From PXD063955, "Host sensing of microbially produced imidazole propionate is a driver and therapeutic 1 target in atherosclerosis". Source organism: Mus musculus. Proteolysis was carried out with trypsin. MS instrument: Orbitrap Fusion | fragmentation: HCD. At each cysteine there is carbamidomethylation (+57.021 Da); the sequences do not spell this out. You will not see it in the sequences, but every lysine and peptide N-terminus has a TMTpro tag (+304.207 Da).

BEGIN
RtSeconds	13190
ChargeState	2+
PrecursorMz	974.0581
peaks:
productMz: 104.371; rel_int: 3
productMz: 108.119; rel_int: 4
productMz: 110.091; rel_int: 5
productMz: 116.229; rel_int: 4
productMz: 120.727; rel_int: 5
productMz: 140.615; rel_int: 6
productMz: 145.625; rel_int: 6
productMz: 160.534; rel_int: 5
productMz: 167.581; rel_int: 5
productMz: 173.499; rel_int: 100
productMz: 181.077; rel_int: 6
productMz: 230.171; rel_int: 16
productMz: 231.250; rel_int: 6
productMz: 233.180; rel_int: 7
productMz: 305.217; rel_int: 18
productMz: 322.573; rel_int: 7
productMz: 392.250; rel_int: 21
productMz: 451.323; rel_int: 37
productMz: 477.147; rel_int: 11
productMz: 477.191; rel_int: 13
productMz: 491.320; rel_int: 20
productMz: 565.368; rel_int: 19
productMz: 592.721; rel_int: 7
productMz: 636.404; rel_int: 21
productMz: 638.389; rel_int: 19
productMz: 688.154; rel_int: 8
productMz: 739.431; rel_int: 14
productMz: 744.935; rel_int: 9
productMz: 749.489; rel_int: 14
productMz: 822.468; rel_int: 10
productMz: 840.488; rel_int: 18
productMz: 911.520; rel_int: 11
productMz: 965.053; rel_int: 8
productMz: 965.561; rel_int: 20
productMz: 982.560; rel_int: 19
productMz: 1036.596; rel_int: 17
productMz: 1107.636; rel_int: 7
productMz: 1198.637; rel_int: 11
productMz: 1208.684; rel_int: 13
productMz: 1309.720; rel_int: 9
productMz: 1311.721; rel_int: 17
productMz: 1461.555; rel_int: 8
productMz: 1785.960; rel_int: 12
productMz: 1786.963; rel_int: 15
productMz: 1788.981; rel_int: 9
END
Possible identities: {"SVFTTAASELANK": "99%"}
PTMs: only the fixed ones
Formula: C74[13C]14H145N17[15N]4O27
Monoisotopic mass: 1946.0970 Da
Intensity explained: 56%
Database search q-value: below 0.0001
Source protein: E3 SUMO-protein ligase RanBP2 (Ranbp2, Q9ERU9)
Location: 1134-1146
Taxon: Mus musculus
Neutral mass: 1946.102 Da
Stretches of unproven order: S8-E9
Labelled peaks:
tag ion	305.217
b1	392.250
y1	451.323
b2	491.320
y2	565.368
y3	636.404
b3	638.389
b4	739.431
y4	749.489
b5-18	822.468
b5	840.488
b6	911.520
precursor-18^2	965.053
y6	965.561
b7	982.560
y7	1036.596
y8	1107.636
b9	1198.637
y9	1208.684
y10	1309.720
b10	1311.721